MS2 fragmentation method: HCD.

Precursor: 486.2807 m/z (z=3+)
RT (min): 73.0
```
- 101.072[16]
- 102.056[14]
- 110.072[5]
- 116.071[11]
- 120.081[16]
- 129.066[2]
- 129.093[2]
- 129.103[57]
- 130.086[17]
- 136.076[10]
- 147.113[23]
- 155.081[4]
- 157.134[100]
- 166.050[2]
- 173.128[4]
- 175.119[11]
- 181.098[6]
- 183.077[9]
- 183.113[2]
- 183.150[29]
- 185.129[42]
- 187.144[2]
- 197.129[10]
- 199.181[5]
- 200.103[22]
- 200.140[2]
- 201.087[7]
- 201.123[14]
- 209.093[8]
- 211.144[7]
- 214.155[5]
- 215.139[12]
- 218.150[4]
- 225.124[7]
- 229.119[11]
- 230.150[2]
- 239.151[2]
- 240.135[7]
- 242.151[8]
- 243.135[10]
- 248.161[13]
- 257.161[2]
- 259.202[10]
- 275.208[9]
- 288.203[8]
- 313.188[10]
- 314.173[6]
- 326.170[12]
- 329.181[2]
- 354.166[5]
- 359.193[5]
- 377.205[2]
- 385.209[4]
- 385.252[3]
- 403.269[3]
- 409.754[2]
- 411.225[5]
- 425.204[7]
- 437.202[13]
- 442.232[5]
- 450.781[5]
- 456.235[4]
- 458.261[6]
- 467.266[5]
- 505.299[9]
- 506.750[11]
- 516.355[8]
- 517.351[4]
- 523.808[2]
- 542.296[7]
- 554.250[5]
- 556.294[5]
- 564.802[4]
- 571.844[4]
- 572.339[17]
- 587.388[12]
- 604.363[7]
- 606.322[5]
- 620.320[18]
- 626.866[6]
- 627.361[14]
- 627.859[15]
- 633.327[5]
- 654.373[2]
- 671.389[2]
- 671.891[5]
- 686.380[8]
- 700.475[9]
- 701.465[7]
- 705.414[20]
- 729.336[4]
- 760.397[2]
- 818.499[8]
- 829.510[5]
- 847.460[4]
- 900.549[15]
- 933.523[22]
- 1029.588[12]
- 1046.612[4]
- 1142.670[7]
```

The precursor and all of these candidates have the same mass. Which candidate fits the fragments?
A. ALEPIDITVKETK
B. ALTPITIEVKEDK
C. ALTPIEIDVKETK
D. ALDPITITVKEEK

Result: A, ALEPIDITVKETK.

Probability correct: 99%
Matched peaks: y1 147.113; y2 248.161; y3 377.205; y4 505.299; y5 604.363; y6 705.414; y7 818.499; y7 2+ 409.754; y8 933.523; y8 2+ 467.266; y9 1046.612; y9 2+ 523.808; y10 2+ 572.339; b2 185.129; b3 314.173; b4 411.225; y1-H2O 129.103; y1-NH3 130.086; y2-H2O 230.150; y2-NH3 2+ 116.071; y3-H2O 359.193; y8-H2O 2+ 458.261; y9-NH3 1029.588; y11-H2O 2+ 627.859; a2 157.134; PID internal 326.170; immonium E 102.056